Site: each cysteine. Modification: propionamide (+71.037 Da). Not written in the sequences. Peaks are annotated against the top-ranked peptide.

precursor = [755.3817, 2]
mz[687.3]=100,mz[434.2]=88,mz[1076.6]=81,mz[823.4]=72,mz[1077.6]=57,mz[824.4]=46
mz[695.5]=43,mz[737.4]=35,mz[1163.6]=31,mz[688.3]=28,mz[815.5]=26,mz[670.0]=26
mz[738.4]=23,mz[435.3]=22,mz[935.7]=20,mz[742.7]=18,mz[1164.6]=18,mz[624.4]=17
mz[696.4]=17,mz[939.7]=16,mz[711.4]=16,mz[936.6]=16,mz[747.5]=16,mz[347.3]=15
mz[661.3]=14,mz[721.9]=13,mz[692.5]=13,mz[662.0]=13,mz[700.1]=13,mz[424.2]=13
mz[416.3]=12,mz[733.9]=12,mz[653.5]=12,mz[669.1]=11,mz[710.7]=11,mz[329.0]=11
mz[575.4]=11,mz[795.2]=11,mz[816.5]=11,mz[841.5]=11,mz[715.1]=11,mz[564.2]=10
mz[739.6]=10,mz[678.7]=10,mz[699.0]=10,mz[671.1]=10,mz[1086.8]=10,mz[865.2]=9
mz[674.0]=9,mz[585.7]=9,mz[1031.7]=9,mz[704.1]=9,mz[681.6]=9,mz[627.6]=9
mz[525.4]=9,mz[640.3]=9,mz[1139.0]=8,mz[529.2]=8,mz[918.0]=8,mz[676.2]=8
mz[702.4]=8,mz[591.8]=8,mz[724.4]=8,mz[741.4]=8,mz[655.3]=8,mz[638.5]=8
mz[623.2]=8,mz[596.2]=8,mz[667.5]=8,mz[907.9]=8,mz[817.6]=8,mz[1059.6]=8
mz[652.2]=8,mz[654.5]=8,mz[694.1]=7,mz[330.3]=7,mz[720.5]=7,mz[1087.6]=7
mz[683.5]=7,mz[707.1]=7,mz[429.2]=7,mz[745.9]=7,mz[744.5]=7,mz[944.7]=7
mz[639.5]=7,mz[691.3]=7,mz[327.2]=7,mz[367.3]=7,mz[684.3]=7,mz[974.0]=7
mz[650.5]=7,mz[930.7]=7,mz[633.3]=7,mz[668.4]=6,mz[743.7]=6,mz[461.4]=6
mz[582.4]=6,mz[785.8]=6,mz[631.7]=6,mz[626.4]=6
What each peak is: {"687.3": "y8", "434.2": "y5", "1076.6": "b12", "823.4": "b9", "1077.6": "b12 M+1", "824.4": "b9 M+1", "695.5": "b8", "1163.6": "b13", "688.3": "y8 M+1", "815.5": "y9", "435.3": "y5 M+1", "1164.6": "b13 M+1", "696.4": "b8 M+1", "347.3": "y4", "424.2": "b5", "816.5": "y9 M+1", "1059.6": "b12-NH3"}
Candidate peptides:
1. AVPGVAAEQPGVSPSGS - 90%
PTMs: none
Error: +1.2 ppm
Intensity explained: 45%
Bond coverage: 5 of 16
Source protein: Mitochondrial import inner membrane translocase subunit Tim10 B (TIMM10B, Q9Y5J6)
Location: 87-103
Organism: Homo sapiens
Neutral mass: 1508.749 Da
Specificity: one end was not made by the enzyme
Order taken from the database: A1-V5, A6-E8, P10-V12, P14-S17

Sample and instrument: The analysed material came from Homo sapiens. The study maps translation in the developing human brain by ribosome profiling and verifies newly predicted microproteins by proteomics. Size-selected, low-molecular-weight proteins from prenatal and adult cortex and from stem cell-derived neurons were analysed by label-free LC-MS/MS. Recorded for this sample: material: neurons. Proteins were subjected to digestion with trypsin. Acquisition details: instrument LTQ Orbitrap Velos, fragmentation CID. The fragment scans are low resolution (about ±0.5 m/z).